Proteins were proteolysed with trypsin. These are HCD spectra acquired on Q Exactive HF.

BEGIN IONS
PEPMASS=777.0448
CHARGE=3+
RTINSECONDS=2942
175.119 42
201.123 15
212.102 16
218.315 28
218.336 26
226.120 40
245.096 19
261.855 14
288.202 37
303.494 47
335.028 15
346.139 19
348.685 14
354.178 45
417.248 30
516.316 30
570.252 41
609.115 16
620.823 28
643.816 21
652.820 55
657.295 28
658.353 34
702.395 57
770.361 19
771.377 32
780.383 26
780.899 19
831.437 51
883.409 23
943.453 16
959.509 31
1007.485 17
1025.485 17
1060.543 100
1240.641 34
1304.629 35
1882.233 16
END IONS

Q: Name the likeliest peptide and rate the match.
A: ISPQQSEPGTPM[+15.9949]TQEWVEIR (99%)

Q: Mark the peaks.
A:
mz,ion
175.119,y1+ +R
288.202,y2+ +I
417.248,y3+ +E
516.316,y4+ +V
702.395,y5+ +W
831.437,y6+ +E
959.509,y7+ +Q
1060.543,y8+ +T
1304.629,y10+ +PM[+15.9949]
652.820,y10++
780.383,y13++ +PGT
201.123,b2+ +IS
770.361,b7+
1025.485,b10+ +PGT
1240.641,y10-CH4SO+
620.823,y10-CH4SO++
643.816,y10-H2O++
943.453,y16-H2O++
1007.485,b10-H2O+
771.377,precursor-NH3+++
226.120,internal-PQ
245.096,internal-PM[+15.9949]
354.178,internal-PQQ
570.252,internal-PQQSE

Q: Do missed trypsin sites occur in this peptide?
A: No, none.

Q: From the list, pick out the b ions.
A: b2, b7 and b10.

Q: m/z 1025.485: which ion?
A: The peak at m/z 1025.485 belongs to b10+, i.e. the first 10 residues (ISPQQSEPGT), charge 1+.